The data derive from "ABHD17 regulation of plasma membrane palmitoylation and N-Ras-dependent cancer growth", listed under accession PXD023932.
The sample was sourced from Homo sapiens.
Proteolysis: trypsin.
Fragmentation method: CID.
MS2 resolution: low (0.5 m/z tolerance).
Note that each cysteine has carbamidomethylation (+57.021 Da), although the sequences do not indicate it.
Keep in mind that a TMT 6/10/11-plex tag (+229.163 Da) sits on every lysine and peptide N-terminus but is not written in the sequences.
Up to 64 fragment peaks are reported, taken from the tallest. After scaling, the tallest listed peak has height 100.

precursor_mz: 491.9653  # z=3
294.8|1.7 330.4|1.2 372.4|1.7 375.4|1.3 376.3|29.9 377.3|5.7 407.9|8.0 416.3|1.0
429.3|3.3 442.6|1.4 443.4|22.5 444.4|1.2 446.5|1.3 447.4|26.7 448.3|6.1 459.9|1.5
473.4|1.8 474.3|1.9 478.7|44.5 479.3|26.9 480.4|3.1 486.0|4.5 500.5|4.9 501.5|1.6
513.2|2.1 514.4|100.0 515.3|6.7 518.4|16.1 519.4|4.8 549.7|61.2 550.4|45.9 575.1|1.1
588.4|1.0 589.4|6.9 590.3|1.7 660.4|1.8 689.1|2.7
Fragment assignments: 376.3: y1+ +K, 447.4: y2+ +A, 518.4: y3+ +A, 589.4: y4+ +A, 407.9: b8++, 443.4: b9++ +A, 478.7: b10++ +A, 514.4: b11++ +A, 549.7: b12++ +A, 429.3: y2-H2O+, 500.5: y3-H2O+, 377.3: y1+ iso1, 448.3: y2+ iso1, 501.5: y3-H2O+ iso1, 519.4: y3+ iso1, 590.3: y4+ iso1
Call: GTAAAAAAAAAAK 90%
Elemental formula: C58[13C]8H114N16[15N]2O19
Monoisotopic mass: 1472.8717 Da
Matched intensity: 75%
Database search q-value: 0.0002
Organism: Homo sapiens
Stretches of unproven order: G1-A8